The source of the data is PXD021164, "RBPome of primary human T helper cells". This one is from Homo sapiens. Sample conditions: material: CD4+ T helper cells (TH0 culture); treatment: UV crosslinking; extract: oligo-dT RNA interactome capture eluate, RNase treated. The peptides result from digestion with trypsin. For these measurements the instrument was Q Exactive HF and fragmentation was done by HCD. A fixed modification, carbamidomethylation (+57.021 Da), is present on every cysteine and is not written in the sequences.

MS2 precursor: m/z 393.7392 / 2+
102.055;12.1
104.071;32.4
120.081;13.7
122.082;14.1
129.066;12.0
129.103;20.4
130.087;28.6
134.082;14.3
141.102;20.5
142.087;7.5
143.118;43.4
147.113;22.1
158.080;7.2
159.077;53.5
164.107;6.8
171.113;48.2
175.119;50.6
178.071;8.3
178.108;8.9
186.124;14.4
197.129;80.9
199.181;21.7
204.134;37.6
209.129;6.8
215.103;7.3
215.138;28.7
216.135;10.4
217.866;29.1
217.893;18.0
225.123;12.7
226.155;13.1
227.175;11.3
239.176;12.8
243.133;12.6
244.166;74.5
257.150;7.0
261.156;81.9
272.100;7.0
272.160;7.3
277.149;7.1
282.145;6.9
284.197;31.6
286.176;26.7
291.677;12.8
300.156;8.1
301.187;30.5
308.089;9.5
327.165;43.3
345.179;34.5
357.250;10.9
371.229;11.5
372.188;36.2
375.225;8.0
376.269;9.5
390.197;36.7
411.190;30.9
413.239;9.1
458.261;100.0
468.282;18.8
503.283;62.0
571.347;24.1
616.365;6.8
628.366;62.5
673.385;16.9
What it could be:
#1 LGVTSIS[-18.0106]K	45%
#2 LGVT[-18.0106]SISK	20%
#3 LGVTS[-18.0106]ISK	20%
Same sequence; the site is what is uncertain.
Protein's organism: Homo sapiens
Annotation (first sequence):
- y1-H2O, 129.10
- y1-NH3, 130.09
- a2, 143.12
- y1, 147.11
- b2, 171.11
- y2, 216.14
- b4, 371.23
- b5, 458.26
- b6, 571.35
- y6, 616.37
- y7, 673.39